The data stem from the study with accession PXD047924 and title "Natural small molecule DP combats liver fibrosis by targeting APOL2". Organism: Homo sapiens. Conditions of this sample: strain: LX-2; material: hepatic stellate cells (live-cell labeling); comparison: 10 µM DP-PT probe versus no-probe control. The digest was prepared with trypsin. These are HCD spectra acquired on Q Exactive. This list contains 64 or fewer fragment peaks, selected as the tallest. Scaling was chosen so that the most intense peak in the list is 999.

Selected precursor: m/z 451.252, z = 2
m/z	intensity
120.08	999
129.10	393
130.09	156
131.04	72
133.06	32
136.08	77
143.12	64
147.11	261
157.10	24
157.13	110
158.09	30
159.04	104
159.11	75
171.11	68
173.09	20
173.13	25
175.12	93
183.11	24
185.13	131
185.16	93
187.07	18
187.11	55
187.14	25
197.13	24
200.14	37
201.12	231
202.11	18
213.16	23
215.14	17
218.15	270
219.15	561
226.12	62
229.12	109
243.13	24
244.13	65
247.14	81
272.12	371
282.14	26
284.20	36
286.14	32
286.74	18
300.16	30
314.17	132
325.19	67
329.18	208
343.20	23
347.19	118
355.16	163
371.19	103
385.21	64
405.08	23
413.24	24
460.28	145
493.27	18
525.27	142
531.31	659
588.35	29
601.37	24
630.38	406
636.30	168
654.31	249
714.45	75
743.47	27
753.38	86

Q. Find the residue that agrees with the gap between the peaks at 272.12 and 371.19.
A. gap=99.07; residue=valine (V); residue mass=99.07

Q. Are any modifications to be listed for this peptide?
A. Yes, the peptide has carbamylation on the N-terminus.

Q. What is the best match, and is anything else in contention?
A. [+43.0058]-DLVAIEAK - 90%

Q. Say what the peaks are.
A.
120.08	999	?
129.10	393	y1-H2O
130.09	156	y1-NH3
131.04	72	a1
133.06	32	?
136.08	77	?
143.12	64	VA-CO internal
147.11	261	y1
157.10	24	?
157.13	110	AI-CO internal
158.09	30	?
159.04	104	b1
159.11	75	?
171.11	68	VA internal
173.09	20	?
173.13	25	?
175.12	93	?
183.11	24	?
185.13	131	AI internal
185.16	93	LV-CO internal
187.07	18	?
187.11	55	?
187.14	25	?
197.13	24	?
200.14	37	y2-H2O
201.12	231	y2-NH3
202.11	18	?
213.16	23	LV internal
215.14	17	IE-CO internal
218.15	270	y2
219.15	561	?
226.12	62	?
229.12	109	?
243.13	24	IE internal
244.13	65	a2
247.14	81	?
272.12	371	b2
282.14	26	?
284.20	36	LVA internal
286.14	32	?
286.74	18	?
300.16	30	?
314.17	132	AIE internal
325.19	67	?
329.18	208	y3-H2O
343.20	23	a3
347.19	118	y3
355.16	163	?
371.19	103	b3
385.21	64	AIEA internal
405.08	23	?
413.24	24	VAIE internal
460.28	145	y4
493.27	18	?
525.27	142	?
531.31	659	y5
588.35	29	?
601.37	24	?
630.38	406	y6
636.30	168	?
654.31	249	?
714.45	75	?
743.47	27	y7
753.38	86	?

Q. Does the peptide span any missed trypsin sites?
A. None.